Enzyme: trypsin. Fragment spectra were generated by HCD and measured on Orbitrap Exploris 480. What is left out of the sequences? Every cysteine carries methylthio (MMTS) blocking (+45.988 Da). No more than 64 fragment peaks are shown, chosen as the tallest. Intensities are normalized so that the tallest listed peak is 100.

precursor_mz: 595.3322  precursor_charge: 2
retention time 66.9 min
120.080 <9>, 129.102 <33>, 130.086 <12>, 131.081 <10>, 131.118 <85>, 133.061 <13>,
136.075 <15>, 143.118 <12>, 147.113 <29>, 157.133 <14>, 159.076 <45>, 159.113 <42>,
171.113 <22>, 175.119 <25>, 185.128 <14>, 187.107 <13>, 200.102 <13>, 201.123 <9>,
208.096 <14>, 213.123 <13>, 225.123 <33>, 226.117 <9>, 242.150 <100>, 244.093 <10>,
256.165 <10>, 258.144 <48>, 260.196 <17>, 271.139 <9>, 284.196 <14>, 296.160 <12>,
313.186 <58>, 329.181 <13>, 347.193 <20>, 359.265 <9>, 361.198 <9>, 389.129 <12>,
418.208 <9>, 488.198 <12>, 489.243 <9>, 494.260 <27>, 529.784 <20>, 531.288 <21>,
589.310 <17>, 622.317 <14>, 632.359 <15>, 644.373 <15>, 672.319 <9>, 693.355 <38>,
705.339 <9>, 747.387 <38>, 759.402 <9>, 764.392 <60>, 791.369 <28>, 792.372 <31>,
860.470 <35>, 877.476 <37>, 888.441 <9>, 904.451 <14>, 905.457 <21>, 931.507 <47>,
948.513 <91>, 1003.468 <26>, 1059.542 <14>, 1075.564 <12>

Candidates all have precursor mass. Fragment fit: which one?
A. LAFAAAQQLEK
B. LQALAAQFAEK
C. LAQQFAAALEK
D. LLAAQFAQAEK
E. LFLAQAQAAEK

(B)

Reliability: very strong
Labelled peaks: 120.08 (F immonium), 129.10 (y1-H2O), 130.09 (y1-NH3), 147.11 (y1), 157.13 (internal AL-CO), 185.13 (internal AL), 200.10 (internal QA), 225.12 (b2-NH3), 242.15 (b2), 256.17 (internal ALA), 258.14 (y2-H2O), 271.14 (internal AAQ), 296.16 (b3-NH3), 313.19 (b3), 329.18 (y3-H2O), 347.19 (y3), 418.21 (internal AAQF), 494.26 (y4), 529.78 (y10-H2O^2), 622.32 (y5), 693.36 (y6), 764.39 (y7), 877.48 (y8), 948.51 (y9), 1059.54 (y10-NH3)
Further peaks fit a co-eluting peptide: TGVALDSDAVLK, 2+, precursor 594.83. Ions: 159.08 (b2), 260.20 (y2), 359.27 (y3), 632.36 (y6), 747.39 (y7), 860.47 (y8), 931.51 (y9)